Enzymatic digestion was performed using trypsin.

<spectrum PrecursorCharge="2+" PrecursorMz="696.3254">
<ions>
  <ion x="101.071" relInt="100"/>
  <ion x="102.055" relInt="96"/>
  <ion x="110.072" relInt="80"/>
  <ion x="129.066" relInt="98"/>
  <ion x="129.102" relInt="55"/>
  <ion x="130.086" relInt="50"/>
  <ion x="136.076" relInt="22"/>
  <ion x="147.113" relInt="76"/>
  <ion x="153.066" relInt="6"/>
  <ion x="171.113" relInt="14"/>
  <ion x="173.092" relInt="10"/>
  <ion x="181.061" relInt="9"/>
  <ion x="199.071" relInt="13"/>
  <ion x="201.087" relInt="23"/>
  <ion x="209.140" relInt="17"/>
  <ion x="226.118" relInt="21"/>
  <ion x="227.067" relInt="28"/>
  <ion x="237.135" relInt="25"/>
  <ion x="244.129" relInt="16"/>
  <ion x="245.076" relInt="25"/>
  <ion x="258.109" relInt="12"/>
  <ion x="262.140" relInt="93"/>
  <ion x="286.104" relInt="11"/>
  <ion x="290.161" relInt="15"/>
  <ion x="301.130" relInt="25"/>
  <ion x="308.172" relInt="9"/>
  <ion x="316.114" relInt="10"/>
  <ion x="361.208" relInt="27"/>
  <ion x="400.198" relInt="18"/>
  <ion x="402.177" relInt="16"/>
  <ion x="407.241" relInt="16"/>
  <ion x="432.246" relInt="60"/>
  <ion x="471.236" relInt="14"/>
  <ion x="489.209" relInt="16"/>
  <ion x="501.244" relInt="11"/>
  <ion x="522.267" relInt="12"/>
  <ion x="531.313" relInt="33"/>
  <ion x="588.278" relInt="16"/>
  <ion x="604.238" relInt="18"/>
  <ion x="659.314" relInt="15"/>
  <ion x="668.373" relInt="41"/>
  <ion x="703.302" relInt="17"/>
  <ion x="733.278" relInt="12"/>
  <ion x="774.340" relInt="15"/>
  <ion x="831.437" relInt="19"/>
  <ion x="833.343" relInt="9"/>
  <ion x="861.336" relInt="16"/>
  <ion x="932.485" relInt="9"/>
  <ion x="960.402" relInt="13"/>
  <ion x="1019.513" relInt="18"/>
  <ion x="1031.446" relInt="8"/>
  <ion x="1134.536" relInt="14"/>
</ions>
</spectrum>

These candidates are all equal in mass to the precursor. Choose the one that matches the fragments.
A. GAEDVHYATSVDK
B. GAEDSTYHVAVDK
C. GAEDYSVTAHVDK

Answer: B, GAEDSTYHVAVDK. Matched ions (b and y): 8 for A, 15 for B and 8 for C.

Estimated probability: 0.99
Peak labels: {"101.071": "a2", "102.055": "immonium E", "110.072": "immonium H", "129.066": "b2", "129.102": "y1-H2O", "130.086": "y1-NH3", "136.076": "immonium Y", "147.113": "y1", "171.113": "internal VA", "173.092": "internal AE-CO", "201.087": "internal AE", "209.140": "internal HV-CO", "227.067": "internal ED-H2O", "237.135": "internal HV", "244.129": "y2-H2O", "245.076": "internal ED", "258.109": "b3", "262.140": "y2", "301.130": "internal YH", "308.172": "internal HVA", "316.114": "internal AED", "361.208": "y3", "400.198": "internal YHV", "402.177": "internal TYH", "407.241": "internal HVAV", "432.246": "y4", "471.236": "internal YHVA", "489.209": "internal STYH", "501.244": "internal TYHV", "531.313": "y5", "668.373": "y6", "831.437": "y7", "833.343": "a8", "861.336": "b8", "932.485": "y8", "960.402": "b9", "1019.513": "y9", "1031.446": "b10", "1134.536": "y10"}